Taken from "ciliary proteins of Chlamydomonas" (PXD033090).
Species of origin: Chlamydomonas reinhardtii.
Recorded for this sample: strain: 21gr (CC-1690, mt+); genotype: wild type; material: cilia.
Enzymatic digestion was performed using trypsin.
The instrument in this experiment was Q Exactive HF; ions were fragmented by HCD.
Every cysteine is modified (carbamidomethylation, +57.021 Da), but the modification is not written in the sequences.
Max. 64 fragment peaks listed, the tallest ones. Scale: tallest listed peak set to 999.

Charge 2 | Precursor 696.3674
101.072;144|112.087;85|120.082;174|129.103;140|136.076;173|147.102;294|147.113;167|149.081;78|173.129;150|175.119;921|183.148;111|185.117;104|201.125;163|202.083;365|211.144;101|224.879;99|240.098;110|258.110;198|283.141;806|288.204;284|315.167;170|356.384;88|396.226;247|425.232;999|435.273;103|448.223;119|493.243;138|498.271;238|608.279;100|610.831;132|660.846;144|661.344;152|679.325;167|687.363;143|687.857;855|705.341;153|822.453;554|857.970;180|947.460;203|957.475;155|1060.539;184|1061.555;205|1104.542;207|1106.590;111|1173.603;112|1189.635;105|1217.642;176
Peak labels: 175.119 (y1 +R), 288.204 (y2 +I), 435.273 (y3 +F), 425.232 (y6++ +REE), 202.083 (b2 +NS), 315.167 (b3 +L), 957.475 (b8), 1104.542 (b9 +F), 947.460 (y7-NH3), 1060.539 (y8-NH3), 687.363 (prec-H2O++), 687.857 (prec-NH3++), 173.129 (internal-SL-CO), 201.125 (internal-SL), 112.087 (Imm-R-NH3), 120.082 (Imm-F)
Best hit: NSLIDREEFIR
Match confidence: 98%
Alternative assignments: none
PTMs: none
Calculated monoisotopic mass: 1390.7205 Da
Matched intensity: 48%
Bond coverage: 6 of 10
Organism: Chlamydomonas reinhardtii